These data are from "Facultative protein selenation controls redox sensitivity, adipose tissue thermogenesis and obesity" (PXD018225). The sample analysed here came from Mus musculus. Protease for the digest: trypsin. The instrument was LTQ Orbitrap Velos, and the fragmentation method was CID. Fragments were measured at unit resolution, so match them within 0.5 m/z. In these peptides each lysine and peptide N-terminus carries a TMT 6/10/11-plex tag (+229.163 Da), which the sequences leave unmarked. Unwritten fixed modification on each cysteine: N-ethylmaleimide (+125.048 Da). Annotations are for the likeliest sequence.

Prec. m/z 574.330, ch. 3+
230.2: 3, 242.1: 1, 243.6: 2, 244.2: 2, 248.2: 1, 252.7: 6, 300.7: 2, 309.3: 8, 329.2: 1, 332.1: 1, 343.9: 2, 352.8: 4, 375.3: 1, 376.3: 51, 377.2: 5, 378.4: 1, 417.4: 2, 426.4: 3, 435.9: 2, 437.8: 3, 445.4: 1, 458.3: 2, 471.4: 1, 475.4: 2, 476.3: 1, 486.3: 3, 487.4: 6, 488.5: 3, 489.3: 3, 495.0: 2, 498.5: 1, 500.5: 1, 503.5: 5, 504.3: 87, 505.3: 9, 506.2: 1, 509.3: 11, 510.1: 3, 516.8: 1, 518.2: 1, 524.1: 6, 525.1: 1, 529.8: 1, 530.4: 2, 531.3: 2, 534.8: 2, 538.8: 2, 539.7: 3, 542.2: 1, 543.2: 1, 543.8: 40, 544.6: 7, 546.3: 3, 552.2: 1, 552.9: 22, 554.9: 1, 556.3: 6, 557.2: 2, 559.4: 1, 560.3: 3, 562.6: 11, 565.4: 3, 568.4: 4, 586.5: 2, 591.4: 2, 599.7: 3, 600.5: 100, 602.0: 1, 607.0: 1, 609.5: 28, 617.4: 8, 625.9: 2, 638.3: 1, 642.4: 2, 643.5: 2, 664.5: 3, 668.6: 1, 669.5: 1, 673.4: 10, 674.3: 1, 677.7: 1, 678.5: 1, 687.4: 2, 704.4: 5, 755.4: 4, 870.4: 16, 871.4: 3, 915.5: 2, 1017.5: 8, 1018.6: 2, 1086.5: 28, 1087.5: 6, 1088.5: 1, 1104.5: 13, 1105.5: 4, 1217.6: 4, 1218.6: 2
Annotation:
376.3 → y1 +K
504.3 → y2 +Q
252.7 → y2^2
617.4 → y3 +L
309.3 → y3^2
704.4 → y4 +S
352.8 → y4^2
426.4 → y5^2 +F
642.4 → b3 +IAC
755.4 → b4 +L
870.4 → b5 +D
1017.5 → b6 +F
509.3 → b6^2
1104.5 → b7 +S
552.9 → b7^2
1217.6 → b8 +L
609.5 → b8^2
673.4 → b9^2 +Q
486.3 → y2-H2O
487.4 → y2-NH3
1086.5 → b7-H2O
543.8 → b7-H2O^2
600.5 → b8-H2O^2
377.2 → y1 13C
505.3 → y2 13C
871.4 → b5 13C
1018.6 → b6 13C
1087.5 → b7-H2O 13C
1105.5 → b7 13C
1218.6 → b8 13C
Peptide: IACLDFSLQK (confidence 0.99)
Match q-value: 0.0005 | Protein: T-complex protein 1 subunit alpha (Tcp1, P11983) | Species: Mus musculus | Observed mass: 1719.968 Da